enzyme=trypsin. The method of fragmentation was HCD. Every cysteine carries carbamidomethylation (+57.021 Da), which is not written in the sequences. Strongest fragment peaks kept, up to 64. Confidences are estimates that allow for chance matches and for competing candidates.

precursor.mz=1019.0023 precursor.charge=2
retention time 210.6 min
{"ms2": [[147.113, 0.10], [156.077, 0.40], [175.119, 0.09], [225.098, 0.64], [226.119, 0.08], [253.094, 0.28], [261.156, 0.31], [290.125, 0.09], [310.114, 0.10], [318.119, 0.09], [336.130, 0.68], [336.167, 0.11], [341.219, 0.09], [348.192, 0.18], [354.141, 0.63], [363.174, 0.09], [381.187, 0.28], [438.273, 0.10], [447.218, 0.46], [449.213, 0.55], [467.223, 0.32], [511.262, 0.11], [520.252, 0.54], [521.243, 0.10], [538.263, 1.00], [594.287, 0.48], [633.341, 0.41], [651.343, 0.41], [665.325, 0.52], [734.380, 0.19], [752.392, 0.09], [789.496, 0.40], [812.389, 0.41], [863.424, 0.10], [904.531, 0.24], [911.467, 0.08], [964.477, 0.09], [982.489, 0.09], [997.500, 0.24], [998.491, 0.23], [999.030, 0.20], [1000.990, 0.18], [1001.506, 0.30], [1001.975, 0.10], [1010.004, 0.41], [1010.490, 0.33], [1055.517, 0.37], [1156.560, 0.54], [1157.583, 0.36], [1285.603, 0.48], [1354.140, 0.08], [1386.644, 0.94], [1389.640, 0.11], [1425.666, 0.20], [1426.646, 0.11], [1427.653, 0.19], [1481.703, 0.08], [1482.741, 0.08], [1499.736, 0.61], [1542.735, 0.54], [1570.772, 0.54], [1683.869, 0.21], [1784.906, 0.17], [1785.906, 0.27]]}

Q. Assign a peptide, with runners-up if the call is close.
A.
#1 N[Deamidated]HTLALTETGSVFAFGENK (secure)

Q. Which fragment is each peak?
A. {"147.113": "y1", "261.156": "y2", "447.218": "y4", "594.287": "y5", "665.325": "y6", "812.389": "y7", "911.467": "y8", "998.491": "y9", "1055.517": "y10", "1156.560": "y11", "1285.603": "y12", "1386.644": "y13", "1499.736": "y14", "1570.772": "y15", "1683.869": "y16", "1784.906": "y17", "253.094": "b2", "354.141": "b3", "467.223": "b4", "538.263": "b5", "651.343": "b6", "752.392": "b7", "982.489": "b9", "520.252": "b10++", "1481.703": "y14-H2O", "336.130": "b3-H2O", "449.213": "b4-H2O", "521.243": "b5-NH3", "633.341": "b6-H2O", "734.380": "b7-H2O", "863.424": "b8-H2O", "964.477": "b9-H2O", "225.098": "a2", "1010.004": "precursor-H2O++", "1010.490": "precursor-NH3++", "1785.906": "y17 isotope"}

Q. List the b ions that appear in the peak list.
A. b2, b3, b4, b5, b6, b7, b9 and b10.

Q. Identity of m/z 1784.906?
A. At m/z 1784.906: y17, corresponding to the last 17 residues (TLALTETGSVFAFGENK), charge 1+.

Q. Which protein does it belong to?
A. Protein RCC2 (RCC2, Q9P258), residues 212 to 230.

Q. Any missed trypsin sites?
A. Missed cleavages: none.